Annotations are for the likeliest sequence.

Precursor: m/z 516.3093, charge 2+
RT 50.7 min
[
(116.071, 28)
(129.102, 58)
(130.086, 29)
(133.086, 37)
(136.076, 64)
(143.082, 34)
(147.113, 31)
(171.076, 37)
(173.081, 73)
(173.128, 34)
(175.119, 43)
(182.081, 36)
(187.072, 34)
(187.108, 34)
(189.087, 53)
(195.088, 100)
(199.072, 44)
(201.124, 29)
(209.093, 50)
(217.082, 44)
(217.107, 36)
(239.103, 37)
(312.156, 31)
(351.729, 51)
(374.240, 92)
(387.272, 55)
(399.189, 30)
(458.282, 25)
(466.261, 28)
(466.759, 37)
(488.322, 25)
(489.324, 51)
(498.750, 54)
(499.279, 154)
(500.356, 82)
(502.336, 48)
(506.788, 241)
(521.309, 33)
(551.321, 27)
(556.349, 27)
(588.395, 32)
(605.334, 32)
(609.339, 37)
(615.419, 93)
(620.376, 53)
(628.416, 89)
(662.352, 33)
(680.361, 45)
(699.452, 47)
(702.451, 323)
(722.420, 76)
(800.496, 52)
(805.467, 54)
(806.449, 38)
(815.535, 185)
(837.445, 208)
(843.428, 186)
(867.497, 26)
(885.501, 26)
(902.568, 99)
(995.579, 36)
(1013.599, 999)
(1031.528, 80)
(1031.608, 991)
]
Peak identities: 129.10 y_1-H2O, 130.09 y_1-NH3, 147.11 y_1, 189.09 a_2, 199.07 b_2-H2O, 217.08 b_2, 312.16 b_3-H2O, 351.73 y_6++, 374.24 y_3, 399.19 b_4-H2O, 502.34 y_4, 615.42 y_5, 702.45 y_6, 815.54 y_7, 867.50 b_8-H2O, 885.50 b_8, 902.57 y_8, 1031.61 prec
Match: ESISLKNLK
Assignment confidence: 99%
PTMs: none
Chemical formula: C45H82N12O15
Calculated mass: 1030.6023 Da
Precursor error: +1.7 ppm
Intensity explained: 38%
Backbone bonds with an ion: 7 of 8
Protein's organism: Homo sapiens
Neutral mass: 1030.604 Da

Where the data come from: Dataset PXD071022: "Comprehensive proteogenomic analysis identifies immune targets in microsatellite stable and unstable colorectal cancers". This sample is of Homo sapiens origin. Recorded for this sample: material: primary tumor tissue (colon); clinical group: colorectal adenocarcinoma; extract: HLA class I peptides (W6/32 immunoprecipitation). These peptides were analyzed without prior protease digestion. Instrument for these spectra: Orbitrap Ascend.